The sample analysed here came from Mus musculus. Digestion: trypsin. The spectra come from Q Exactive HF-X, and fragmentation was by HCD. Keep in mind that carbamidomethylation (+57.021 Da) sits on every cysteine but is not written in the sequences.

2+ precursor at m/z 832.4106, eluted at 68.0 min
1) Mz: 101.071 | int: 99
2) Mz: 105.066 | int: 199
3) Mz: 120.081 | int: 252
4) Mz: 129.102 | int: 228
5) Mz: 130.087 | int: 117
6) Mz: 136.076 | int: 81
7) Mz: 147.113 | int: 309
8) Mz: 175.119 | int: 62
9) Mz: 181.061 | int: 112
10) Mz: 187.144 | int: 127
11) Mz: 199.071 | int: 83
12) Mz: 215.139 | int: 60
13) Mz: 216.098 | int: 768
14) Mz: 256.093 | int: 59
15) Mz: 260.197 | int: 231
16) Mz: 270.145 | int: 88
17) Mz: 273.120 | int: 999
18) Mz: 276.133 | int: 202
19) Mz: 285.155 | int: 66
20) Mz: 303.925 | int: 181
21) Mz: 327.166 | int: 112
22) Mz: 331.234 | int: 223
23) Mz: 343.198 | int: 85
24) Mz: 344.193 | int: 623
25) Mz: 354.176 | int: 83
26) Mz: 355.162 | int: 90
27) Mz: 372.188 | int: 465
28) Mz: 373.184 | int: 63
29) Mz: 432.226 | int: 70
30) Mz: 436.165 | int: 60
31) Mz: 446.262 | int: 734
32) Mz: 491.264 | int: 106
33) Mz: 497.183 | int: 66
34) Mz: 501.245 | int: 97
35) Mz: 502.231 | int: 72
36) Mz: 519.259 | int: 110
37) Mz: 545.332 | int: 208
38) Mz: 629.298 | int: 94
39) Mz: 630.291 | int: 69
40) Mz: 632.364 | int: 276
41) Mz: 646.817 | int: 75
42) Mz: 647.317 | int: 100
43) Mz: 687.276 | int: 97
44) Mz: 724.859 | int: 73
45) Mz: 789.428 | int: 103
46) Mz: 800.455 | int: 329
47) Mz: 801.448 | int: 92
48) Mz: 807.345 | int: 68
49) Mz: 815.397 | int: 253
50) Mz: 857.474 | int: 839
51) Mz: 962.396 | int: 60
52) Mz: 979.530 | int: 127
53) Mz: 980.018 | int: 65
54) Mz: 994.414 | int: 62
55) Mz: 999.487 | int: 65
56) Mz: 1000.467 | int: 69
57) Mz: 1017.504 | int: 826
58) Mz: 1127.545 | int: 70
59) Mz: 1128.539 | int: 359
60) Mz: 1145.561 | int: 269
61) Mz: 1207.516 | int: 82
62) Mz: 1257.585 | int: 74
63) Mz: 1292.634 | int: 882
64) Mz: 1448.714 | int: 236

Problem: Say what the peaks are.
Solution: 147.113 y1+ +K, 260.197 y2+ +I, 331.234 y3+ +A, 446.262 y4+ +N[+0.9840], 545.332 y5+ +V, 632.364 y6+ +S, 800.455 y8+ +PA, 857.474 y9+ +G, 1017.504 y10+ +C, 1145.561 y11+ +Q, 1292.634 y12+ +F, 646.817 y12++, 1448.714 y14+ +GV, 724.859 y14++, 216.098 b2+ +SQ, 273.120 b3+ +G, 372.188 b4+ +V, 519.259 b5+ +F, 647.317 b6+ +Q, 807.345 b7+ +C, 129.102 y1-H2O+, 130.087 y1-NH3+, 999.487 y10-H2O+, 1000.467 y10-NH3+, 1127.545 y11-H2O+, 1128.539 y11-NH3+, 199.071 b2-NH3+, 256.093 b3-NH3+, 354.176 b4-H2O+, 355.162 b4-NH3+, 501.245 b5-H2O+, 502.231 b5-NH3+, 629.298 b6-H2O+, 630.291 b6-NH3+, 344.193 a4+, 491.264 a5+, 276.133 FQ internal, 285.155 QGV internal, 432.226 QGVF internal, 436.165 FQC internal, 101.071 Imm-Q, 120.081 Imm-F

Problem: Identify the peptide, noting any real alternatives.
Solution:
1. SQGVFQCGPASVN[+0.9840]AIK (0.99)

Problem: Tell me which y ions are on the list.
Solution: y1, y2, y3, y4, y5, y6, y8, y9, y10, y11, y12 and y14.

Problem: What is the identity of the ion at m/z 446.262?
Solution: m/z: 446.262 | Ion: y4+ | Description: the last 4 residues (NAIK), charge 1+

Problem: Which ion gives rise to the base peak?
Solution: The ion at m/z 273.120 is b3+, corresponding to the first 3 residues (SQG), charge 1+.

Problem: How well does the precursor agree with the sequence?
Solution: m/z (calc) = 832.4091; error = +1.9 ppm.